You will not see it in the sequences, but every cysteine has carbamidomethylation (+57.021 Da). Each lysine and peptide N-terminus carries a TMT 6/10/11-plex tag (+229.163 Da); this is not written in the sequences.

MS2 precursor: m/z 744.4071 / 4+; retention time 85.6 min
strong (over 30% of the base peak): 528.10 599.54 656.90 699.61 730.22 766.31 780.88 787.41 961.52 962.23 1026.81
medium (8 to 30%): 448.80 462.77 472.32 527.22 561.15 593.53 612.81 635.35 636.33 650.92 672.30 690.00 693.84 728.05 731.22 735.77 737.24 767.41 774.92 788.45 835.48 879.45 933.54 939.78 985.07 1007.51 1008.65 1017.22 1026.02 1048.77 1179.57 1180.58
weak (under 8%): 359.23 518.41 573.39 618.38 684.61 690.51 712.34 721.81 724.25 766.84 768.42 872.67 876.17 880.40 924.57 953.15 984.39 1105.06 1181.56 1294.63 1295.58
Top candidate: VIMVDHEGNKVDGDQIMYIIAR 99%
PTMs: only the fixed ones
Precursor error: +5.7 ppm
Matched intensity: 66%
Backbone bonds with an ion: 14 of 21
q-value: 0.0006
Protein's organism: Escherichia coli
Order not fixed by the main ion series: V1-M3, G8-N9, K10-V11, G13-D14, I20-R22
Interpreted peaks:
359.23 y3
462.77 b6^2+
472.32 y4
527.22 b7^2+
561.15 b11^3+
573.39 b3
599.54 b12^3+
612.81 b9^2+
635.35 y5
636.33 y5 isotope
656.90 b14^3+
672.30 b4
684.61 y16^3+
699.61 b15^3+
730.22 y17^3+
737.24 b16^3+
766.31 y6
780.88 b17^3+
787.41 b5
788.45 b5 isotope
876.17 y13^2+
879.45 y7
880.40 y7 isotope
924.57 b6
961.52 y15^2+
984.39 b14^2+
1007.51 y8
1008.65 y8 isotope
1017.22 y16-18^2+
1026.02 y16^2+
1048.77 b15^2+
1105.06 b16^2+
1179.57 y10
1180.58 y10 isotope
1294.63 y11
1295.58 y11 isotope

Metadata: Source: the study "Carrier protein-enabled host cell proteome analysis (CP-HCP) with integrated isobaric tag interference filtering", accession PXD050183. The sample was obtained from Escherichia coli. Conditions of this sample: strain: DH5-alpha; material: cell lysate digest; medium: LB broth. Proteolytic enzyme: trypsin. The instrument in this experiment was Orbitrap Fusion; ions were fragmented by CID. Fragment tolerance: 0.5 m/z.